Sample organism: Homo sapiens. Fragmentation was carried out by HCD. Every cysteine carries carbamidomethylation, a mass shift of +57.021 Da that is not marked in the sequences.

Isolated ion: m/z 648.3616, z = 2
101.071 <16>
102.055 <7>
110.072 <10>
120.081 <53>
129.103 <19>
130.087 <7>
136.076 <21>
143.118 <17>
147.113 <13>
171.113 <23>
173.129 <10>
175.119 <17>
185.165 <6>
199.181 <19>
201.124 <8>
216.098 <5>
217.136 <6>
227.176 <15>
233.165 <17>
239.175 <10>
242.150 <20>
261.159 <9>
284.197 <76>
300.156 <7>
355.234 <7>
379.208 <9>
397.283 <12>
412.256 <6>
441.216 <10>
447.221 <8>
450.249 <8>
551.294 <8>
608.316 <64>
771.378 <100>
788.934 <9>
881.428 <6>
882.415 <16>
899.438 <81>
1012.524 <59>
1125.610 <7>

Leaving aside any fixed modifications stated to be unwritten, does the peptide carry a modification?
No.

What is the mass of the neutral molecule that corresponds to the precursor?
The neutral mass is 1294.709 Da, from (m/z − 1.00728) × 2.

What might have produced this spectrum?
GLILQYGTAGFR 99%

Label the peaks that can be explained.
{"Q immonium": 101.071, "F immonium": 120.081, "Y immonium": 136.076, "a2": 143.118, "b2": 171.113, "y1": 175.119, "int(LI-CO)": 199.181, "int(LI)": 227.176, "int(LQ)": 242.150, "b3": 284.197, "int(ILQ)": 355.234, "y3": 379.208, "b4": 397.283, "y8-H2O 2+": 441.216, "y4": 450.249, "y5": 551.294, "y6": 608.316, "y7": 771.378, "y8-H2O": 881.428, "y8-NH3": 882.415, "y8": 899.438, "y9": 1012.524, "y10": 1125.610}

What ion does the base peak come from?
Peak at m/z 771.378, assigned y7: the last 7 residues (YGTAGFR), charge 1+.

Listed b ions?
b2, b3 and b4.